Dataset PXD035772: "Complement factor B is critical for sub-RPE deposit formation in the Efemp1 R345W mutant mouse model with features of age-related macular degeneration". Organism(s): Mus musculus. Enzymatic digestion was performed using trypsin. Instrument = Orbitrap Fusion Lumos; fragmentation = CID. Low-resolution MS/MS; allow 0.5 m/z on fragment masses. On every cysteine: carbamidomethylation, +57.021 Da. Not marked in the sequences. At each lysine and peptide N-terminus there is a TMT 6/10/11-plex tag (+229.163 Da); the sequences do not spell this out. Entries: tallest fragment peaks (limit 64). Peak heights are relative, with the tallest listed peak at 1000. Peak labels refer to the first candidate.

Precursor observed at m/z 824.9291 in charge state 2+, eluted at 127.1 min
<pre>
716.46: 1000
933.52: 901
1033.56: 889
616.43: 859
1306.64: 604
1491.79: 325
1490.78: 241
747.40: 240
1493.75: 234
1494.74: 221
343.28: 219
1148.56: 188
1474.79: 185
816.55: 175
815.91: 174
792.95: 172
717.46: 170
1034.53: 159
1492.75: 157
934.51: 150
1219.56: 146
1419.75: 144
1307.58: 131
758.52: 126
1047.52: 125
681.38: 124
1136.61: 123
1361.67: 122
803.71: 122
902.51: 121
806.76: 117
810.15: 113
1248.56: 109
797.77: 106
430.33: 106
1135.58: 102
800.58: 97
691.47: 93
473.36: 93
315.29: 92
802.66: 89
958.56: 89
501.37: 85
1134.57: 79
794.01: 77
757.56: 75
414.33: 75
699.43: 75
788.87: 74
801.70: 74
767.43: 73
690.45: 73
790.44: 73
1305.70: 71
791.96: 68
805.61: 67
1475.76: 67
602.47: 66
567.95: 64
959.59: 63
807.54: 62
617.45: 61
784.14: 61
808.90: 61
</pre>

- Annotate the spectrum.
  315.29 is a1 | 343.28 is b1 | 430.33 is b2 | 473.36 is a3 | 501.37 is b3 | 602.47 is y5 | 616.43 is b4 | 617.45 is b4 iso1 | 699.43 is y6-NH3 | 716.46 is y6 | 717.46 is y6 iso1 | 747.40 is b5 | 790.44 is a6 | 815.91 is precursor-H2O²⁺ | 902.51 is y8 | 933.52 is b7 | 934.51 is b7 iso1 | 1033.56 is y9 | 1034.53 is y9 iso1 | 1047.52 is b8 | 1134.57 is b9 | 1148.56 is y10 | 1219.56 is y11 | 1248.56 is b10 | 1306.64 is y12 | 1307.58 is y12 iso1 | 1361.67 is b11 | 1474.79 is b12 | 1475.76 is b12 iso1

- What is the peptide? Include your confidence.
  LSADMADNSNLIR - confident, 99%

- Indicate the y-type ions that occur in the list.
  y5, y6, y8, y9, y10, y11 and y12.